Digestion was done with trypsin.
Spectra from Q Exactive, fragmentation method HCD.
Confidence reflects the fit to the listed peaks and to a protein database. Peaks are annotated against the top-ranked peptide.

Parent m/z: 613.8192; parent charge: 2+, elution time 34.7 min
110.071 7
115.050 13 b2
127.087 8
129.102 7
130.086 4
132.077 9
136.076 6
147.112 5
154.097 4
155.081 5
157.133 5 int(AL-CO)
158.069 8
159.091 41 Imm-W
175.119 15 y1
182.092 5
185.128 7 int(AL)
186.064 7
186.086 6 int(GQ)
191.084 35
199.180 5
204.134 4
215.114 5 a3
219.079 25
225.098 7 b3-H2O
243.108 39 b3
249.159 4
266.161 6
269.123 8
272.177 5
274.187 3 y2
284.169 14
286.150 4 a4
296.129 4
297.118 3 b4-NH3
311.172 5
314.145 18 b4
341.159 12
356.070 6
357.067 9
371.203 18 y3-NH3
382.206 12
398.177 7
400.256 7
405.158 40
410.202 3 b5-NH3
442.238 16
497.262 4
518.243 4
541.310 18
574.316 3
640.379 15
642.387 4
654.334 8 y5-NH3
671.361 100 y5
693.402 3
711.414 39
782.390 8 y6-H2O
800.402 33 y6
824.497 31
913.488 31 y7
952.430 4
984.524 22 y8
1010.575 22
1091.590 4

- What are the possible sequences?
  {"GGQALEPWNVR": 0.99}

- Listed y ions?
  y1, y2, y5, y6, y7 and y8.

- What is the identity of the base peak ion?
  m/z: 671.361 | Ion: y5 | Description: the last 5 residues (PWNVR), charge 1+